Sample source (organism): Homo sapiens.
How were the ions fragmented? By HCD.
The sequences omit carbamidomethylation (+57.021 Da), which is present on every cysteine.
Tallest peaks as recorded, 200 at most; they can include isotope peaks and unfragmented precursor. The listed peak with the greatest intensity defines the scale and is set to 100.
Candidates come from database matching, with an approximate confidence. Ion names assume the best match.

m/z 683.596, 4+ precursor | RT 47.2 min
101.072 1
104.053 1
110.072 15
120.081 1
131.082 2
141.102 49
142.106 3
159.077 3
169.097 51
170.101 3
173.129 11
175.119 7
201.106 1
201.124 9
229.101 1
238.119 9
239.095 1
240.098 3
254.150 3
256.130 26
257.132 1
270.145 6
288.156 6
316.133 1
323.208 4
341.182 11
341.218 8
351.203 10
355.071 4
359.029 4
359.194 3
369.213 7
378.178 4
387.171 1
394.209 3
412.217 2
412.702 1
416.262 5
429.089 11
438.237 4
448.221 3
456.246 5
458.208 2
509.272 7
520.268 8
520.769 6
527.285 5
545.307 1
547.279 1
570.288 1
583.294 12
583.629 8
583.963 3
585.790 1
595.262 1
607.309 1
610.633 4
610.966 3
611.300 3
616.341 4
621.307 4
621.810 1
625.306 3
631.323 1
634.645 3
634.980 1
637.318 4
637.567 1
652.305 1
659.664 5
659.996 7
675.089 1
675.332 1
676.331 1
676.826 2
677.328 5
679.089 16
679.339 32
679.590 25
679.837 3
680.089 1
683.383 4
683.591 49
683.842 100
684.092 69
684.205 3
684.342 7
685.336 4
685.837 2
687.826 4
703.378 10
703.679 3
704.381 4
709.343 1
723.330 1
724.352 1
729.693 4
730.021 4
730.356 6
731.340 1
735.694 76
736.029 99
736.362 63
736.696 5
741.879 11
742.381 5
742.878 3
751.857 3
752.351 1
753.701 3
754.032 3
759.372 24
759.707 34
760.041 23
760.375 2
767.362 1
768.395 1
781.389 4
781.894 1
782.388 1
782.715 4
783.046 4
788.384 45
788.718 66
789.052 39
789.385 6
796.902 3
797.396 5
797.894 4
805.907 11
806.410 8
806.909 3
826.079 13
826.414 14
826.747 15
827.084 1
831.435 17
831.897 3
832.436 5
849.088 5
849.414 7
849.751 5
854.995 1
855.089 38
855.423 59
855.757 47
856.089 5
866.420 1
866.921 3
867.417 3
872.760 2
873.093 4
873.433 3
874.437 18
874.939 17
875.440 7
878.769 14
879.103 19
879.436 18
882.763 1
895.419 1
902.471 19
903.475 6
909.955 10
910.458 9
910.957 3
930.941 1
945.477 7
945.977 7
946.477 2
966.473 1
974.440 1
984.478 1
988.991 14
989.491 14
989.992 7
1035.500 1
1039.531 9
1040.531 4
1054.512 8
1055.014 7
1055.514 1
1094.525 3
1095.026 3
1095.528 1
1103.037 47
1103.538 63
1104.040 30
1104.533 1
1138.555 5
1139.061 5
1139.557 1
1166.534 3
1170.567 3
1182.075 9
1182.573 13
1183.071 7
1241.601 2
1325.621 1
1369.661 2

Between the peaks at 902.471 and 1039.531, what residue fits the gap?
The observed gap, 137.060, agrees with the residue mass of histidine (H), 137.059.

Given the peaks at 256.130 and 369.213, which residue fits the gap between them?
It works out to 113.083, which fits leucine or isoleucine (L/I) (residue mass 113.084).

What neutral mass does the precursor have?
2730.355 Da, the result of (m/z minus 1.00728) times 4.

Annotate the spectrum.
y1+ +R 175.12
y3+ +LQ 416.26
y4+ +E 545.31
y5+ +A 616.34
y6+ +S 703.38
y7+ +Q 831.44
y8+ +A 902.47
y9+ +H 1039.53
y9++ 520.27
y10+ +M 1170.57
y10++ 585.79
y11+ +A 1241.60
y11++ 621.31
y12+ +Q 1369.66
y12++ 685.34
y13++ +L 741.88
y14++ +Q 805.91
y15++ +H 874.44
y15+++ 583.29
y16++ +A 909.96
y17++ +A 945.48
y18++ +S 988.99
y18+++ 659.66
y19++ +M 1054.51
y20++ +P 1103.04
y20+++ 735.69
y21++ +A 1138.56
y21+++ 759.37
y22++ +S 1182.08
y22+++ 788.38
y23+++ +L 826.08
y24+++ +S 855.09
y25+++ +A 878.77
b2+ +PA 169.10
b3+ +S 256.13
b4+ +L 369.21
b5+ +S 456.25
b6+ +A 527.29
b11+ 984.48
b13++ +HQ 625.31
b16++ +LQA 781.39
b18+++ +MH 610.63
b22+++ 729.69
y12-H2O++ 676.33
y12-NH3++ 676.83
y14-H2O++ 796.90
y14-NH3++ 797.40
y20-NH3++ 1094.53
b3-H2O+ 238.12
b4-H2O+ 351.20
b5-H2O+ 438.24
b6-H2O+ 509.27
b11-H2O+ 966.47
a2+ 141.10
a4+ 341.22
prec-H2O++++ 679.09
prec-NH3++++ 679.34
prec++++ 683.59
internal-AS-CO 131.08
internal-AS 159.08
internal-SL-CO 173.13
internal-PM-CO 201.11
internal-SL 201.12
internal-PM 229.10
internal-SLS-H2O 270.15
internal-SLS 288.16
internal-PMS 316.13
internal-ASLS 359.19
internal-SAPM 387.17
internal-PMSAA 458.21
internal-PMSAAH 595.26
Imm-Q 101.07
Imm-M 104.05
Imm-H 110.07
a2+ isotope 142.11
b2+ isotope 170.10
b3+ isotope 257.13
y9++ isotope 520.77
y15+++ isotope 583.63
y15+++ 2nd isotope 583.96
b18+++ isotope 610.97
b18+++ 2nd isotope 611.30
y11++ isotope 621.81
y18+++ isotope 660.00
prec-NH3++++ isotope 679.59
prec-NH3++++ 2nd isotope 679.84
prec-NH3++++ 3rd isotope 680.09
prec++++ isotope 683.84
prec++++ 2nd isotope 684.09
prec++++ 3rd isotope 684.34
y12++ isotope 685.84
y6+ isotope 704.38
b22+++ isotope 730.02
b22+++ 2nd isotope 730.36
y20+++ isotope 736.03
y20+++ 2nd isotope 736.36
y20+++ 3rd isotope 736.70
y13++ isotope 742.38
y13++ 2nd isotope 742.88
y21+++ isotope 759.71
y21+++ 2nd isotope 760.04
y21+++ 3rd isotope 760.38
b16++ isotope 781.89
y22+++ isotope 788.72
y22+++ 2nd isotope 789.05
y22+++ 3rd isotope 789.39
y14-NH3++ isotope 797.89
y14++ isotope 806.41
y14++ 2nd isotope 806.91
y23+++ isotope 826.41
y23+++ 2nd isotope 826.75
y23+++ 3rd isotope 827.08
y7+ isotope 832.44
y24+++ isotope 855.42
y24+++ 2nd isotope 855.76
y24+++ 3rd isotope 856.09
y15++ isotope 874.94
y15++ 2nd isotope 875.44
y25+++ isotope 879.10
y25+++ 2nd isotope 879.44
y8+ isotope 903.48
y16++ isotope 910.46
y16++ 2nd isotope 910.96
y17++ isotope 945.98
y17++ 2nd isotope 946.48
y18++ isotope 989.49
y18++ 2nd isotope 989.99
y9+ isotope 1040.53
y19++ isotope 1055.01
y19++ 2nd isotope 1055.51
y20-NH3++ isotope 1095.03
y20-NH3++ 2nd isotope 1095.53
y20++ isotope 1103.54
y20++ 2nd isotope 1104.04
y20++ 3rd isotope 1104.53
y21++ isotope 1139.06
y21++ 2nd isotope 1139.56
y22++ isotope 1182.57
y22++ 2nd isotope 1183.07

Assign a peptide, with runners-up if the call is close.
PASLSAPMSAAHQLQAMHAQSAELQR - very high, 99%

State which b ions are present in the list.
b2, b3, b4, b5, b6, b11, b13, b16, b18 and b22.